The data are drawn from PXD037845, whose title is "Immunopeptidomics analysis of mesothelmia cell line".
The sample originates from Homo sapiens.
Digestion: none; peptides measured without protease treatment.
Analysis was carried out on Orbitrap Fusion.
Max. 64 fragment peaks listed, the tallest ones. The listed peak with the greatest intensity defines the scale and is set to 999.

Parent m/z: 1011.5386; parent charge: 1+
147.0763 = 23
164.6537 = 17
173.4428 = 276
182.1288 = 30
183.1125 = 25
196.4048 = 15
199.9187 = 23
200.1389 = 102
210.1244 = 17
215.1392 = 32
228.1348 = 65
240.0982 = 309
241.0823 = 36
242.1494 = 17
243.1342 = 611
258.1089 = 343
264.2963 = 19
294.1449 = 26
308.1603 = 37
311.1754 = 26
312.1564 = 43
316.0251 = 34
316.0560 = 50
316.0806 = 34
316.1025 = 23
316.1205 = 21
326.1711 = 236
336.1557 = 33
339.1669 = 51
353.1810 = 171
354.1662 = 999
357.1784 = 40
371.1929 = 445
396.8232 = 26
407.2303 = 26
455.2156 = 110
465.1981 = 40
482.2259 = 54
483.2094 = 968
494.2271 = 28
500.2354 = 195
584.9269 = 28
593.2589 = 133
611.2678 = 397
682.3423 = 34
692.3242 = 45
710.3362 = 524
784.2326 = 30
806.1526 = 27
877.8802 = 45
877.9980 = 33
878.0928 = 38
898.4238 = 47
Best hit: [-17.0265]-QELEQVLGI [99%]
Mods: cyclisation to pyroglutamate on the N-terminus
Chemical formula: C45H74N10O16
Precursor error: +2.9 ppm
Intensity explained: 83%
Backbone bonds with an ion: 5 of 8
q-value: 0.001
Species: Homo sapiens
Neutral mass: 1010.531 Da
Residues the ladder does not order: Q1-E2, L7-I9
Fragment ions:
200.1389 int(QV-CO)
215.1392 int(EL-CO)
228.1348 int(QV)
240.0982 int(EQ-H2O)
241.0823 b2
243.1342 int(EL)
258.1089 int(EQ)
326.1711 a3
339.1669 int(EQV-H2O)
353.1810 int(LEQ-H2O)
354.1662 b3
357.1784 int(EQV)
371.1929 int(LEQ)
455.2156 a4
465.1981 b4-H2O
483.2094 b4
500.2354 int(ELEQ)
593.2589 b5-H2O
611.2678 b5
682.3423 a6
692.3242 b6-H2O
710.3362 b6